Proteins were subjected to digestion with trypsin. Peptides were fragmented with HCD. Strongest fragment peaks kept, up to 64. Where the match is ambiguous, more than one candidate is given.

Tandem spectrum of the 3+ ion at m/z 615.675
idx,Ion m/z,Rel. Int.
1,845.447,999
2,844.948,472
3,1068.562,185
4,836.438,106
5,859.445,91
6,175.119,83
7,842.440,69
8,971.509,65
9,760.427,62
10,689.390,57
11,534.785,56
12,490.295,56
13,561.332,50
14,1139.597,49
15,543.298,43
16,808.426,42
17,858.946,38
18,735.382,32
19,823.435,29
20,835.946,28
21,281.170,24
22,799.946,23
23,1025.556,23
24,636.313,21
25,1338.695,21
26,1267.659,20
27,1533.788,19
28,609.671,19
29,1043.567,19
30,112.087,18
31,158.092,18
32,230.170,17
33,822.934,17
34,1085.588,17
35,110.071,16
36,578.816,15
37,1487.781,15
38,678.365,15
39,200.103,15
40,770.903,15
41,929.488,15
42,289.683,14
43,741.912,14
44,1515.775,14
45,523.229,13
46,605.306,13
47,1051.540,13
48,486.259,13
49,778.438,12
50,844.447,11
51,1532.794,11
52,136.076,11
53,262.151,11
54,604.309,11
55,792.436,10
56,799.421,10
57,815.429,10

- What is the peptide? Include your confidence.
  1) (tmtpro)-GQAQAPPRVIC(cam)TSR | 99%

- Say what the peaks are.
  - imm R-NH3, 112.087
- y1-NH3, 158.092
- y1, 175.119
- y2, 262.151
- y8-NH3++, 486.259
- b2, 490.295
- y4, 523.229
- y9-NH3++, 534.785
- y9++, 543.298
- b3, 561.332
- y10++, 578.816
- parent-H2O+++, 609.671
- y5, 636.313
- y12++, 678.365
- b4, 689.390
- y6, 735.382
- b11++, 741.912
- b5, 760.427
- b12++, 792.436
- b13++, 835.946
- y8-NH3, 971.509
- y9-NH3, 1068.562
- y9, 1085.588
- y10-NH3, 1139.597
- y11-NH3, 1267.659
- y12-NH3, 1338.695

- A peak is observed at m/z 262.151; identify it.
  The m/z 262.151 peak is y2, meaning the last 2 residues (SR), charge 1+.